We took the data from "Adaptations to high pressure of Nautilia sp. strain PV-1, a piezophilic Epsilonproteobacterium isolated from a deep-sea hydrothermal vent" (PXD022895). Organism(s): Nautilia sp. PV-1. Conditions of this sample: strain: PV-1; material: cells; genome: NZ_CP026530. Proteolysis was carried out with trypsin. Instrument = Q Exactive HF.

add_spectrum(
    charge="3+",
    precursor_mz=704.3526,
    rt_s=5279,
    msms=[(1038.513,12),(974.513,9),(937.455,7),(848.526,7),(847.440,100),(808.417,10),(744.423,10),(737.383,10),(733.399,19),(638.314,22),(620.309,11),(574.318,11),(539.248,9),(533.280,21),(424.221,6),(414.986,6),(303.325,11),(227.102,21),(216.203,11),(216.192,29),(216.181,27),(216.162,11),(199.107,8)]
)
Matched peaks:
| m/z | ion |
|---|---|
| 539.248 | y5 |
| 638.314 | y6 +V |
| 737.383 | y7 +V |
| 808.417 | y8 +A |
| 937.455 | y9 +E |
| 1038.513 | y10 +T |
| 533.280 | b4 |
| 620.309 | b5 +S |
| 733.399 | b6 +L |
| 847.440 | b7 +N |
| 424.221 | b7++ |
| 574.318 | y6-CH4SO |
| 744.423 | y8-CH4SO |
| 974.513 | y10-CH4SO |
| 199.107 | PE-CO internal |
| 227.102 | PE internal |
Candidates:
* RYNVSLNPETEAVVTM[Oxidation]GSK (secure)
Modifications: oxidation on M16; Chemical formula: C89H147N25O32S; Monoisotopic mass: 2110.0365 Da; Precursor mass error: -0.2 ppm; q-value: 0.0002; Protein match: Aspartate amino transferase (NAMH_0469, B9L8C9); Position in protein: 84-102; Observed mass: 2110.036 Da